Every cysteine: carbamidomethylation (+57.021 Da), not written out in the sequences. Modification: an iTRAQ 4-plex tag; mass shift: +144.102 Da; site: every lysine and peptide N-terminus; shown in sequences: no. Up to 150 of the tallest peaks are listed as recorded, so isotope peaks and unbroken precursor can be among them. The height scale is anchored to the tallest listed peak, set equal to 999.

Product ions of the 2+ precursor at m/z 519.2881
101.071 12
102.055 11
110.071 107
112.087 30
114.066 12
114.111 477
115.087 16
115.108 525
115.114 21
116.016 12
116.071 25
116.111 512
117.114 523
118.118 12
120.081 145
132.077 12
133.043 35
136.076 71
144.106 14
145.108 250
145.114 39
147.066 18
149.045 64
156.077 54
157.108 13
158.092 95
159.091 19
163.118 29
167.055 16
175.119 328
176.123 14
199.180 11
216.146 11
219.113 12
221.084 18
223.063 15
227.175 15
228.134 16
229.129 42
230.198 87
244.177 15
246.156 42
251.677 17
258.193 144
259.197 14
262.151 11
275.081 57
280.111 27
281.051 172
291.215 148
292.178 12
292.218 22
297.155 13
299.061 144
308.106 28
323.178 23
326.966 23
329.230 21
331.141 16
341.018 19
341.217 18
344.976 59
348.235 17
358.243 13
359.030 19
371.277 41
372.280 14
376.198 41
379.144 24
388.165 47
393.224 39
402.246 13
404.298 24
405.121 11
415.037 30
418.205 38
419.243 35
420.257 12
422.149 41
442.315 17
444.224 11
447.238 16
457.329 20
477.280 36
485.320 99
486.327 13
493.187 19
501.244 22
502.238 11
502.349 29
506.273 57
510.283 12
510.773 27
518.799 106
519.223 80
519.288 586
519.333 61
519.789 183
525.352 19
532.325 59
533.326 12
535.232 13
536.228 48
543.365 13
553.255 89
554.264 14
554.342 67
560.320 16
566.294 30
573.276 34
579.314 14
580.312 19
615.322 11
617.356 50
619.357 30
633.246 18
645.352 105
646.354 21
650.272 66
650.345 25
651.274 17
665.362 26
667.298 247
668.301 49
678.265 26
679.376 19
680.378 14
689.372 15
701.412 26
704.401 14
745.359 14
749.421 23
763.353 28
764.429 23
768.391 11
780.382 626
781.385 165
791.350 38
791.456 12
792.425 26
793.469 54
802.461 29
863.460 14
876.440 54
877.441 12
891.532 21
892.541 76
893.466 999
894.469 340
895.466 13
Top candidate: LLNCFAR
Assignment confidence: secure
Alternatives: none close
Monoisotopic mass: 1036.5610 Da | Precursor error: +0.7 ppm | Matched intensity: 58% | Bond coverage: 6 of 6 | From protein: Dynein axonemal heavy chain 8 (Dnah8, Q91XQ0) | Organism: Mus musculus | Neutral mass: 1036.562 Da | Order taken from the database: none
Fragment matches:
ion	m/z
imm R-NH3	112.087
reporter	114.111
reporter	115.108
reporter	115.114
reporter	116.111
reporter	117.114
reporter+i	118.118
imm F	120.081
imm C(cam)	133.043
cleaved tag	145.108
y1-H2O	157.108
y1-NH3	158.092
y1	175.119
y1+i	176.123
y2-NH3	229.129
a1	230.198
y2	246.156
b1	258.193
b1+i	259.197
b2	371.277
b2+i	372.280
y3-NH3	376.198
int(CFA)	379.144
int(LNC)	388.165
y3	393.224
int(NCF)	422.149
a3	457.329
b3	485.320
b3+i	486.327
int(NCFA)	493.187
precursor-H2O(2+)	510.283
precursor-NH3(2+)	510.773
precursor(2+)	519.288
precursor(2+)+i	519.789
int(LNCF)	535.232
y4-NH3	536.228
y4	553.255
a4	617.356
b4	645.352
b4+i	646.354
y5-NH3	650.272
y5-NH3+i	651.274
y5	667.298
y5+i	668.301
y6-NH3	763.353
a5	764.429
y6	780.382
y6+i	781.385
b5	792.425
b6	863.460

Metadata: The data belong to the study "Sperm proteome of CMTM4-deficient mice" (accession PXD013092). Organism: Mus musculus. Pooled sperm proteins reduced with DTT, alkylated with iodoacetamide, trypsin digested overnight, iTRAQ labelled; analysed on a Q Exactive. Sample details: material: sperm; itraq mix: Cmtm4 knockout and wild type. Enzyme: trypsin. MS used: Q Exactive.